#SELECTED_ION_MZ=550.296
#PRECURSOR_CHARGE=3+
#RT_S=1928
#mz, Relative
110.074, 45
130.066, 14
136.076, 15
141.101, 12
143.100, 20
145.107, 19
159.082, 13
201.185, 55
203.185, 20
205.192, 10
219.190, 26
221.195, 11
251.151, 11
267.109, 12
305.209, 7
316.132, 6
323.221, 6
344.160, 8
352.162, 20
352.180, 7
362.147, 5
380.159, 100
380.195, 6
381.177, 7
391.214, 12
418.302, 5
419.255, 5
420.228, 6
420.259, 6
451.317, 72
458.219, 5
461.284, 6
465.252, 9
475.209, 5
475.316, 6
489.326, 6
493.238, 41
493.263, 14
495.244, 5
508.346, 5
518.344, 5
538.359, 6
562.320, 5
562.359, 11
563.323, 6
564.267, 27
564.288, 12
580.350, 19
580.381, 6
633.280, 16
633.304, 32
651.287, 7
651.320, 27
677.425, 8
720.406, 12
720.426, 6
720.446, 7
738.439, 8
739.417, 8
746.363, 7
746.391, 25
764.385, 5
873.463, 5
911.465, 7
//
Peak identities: H immonium = 110.074 | int. HL = 251.151 | int. EH = 267.109 | a3+ = 352.162 | b3-H2O+ = 362.147 | b3+ = 380.159 | int. EHL = 380.195 | y1+ = 451.317 | b4+ = 493.238 | y2-H2O+ = 562.359 | b5+ = 564.288 | y2+ = 580.350 | b6-H2O+ = 633.304 | b6+ = 651.320 | y4-H2O+ = 720.426 | y4+ = 738.439 | b7-H2O+ = 746.391 | b7+ = 764.385 | b8+ = 911.465
Call: (ac)-AEHLASIFGTEK(itraq8)
Conf.: very high
PTMs: acetylation on the N-terminus and an iTRAQ 8-plex tag on K12
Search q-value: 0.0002
Order taken from the database: A1-H3, G9-T10

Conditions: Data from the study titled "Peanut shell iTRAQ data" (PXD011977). The sample is from Arachis hypogaea. Recorded for this sample: run type: fraction series; material: shell; extract: high-pH reversed-phase peptide fraction; itraq channels: mixed treatment conditions. Digestion: trypsin. Instrument | TripleTOF 5600.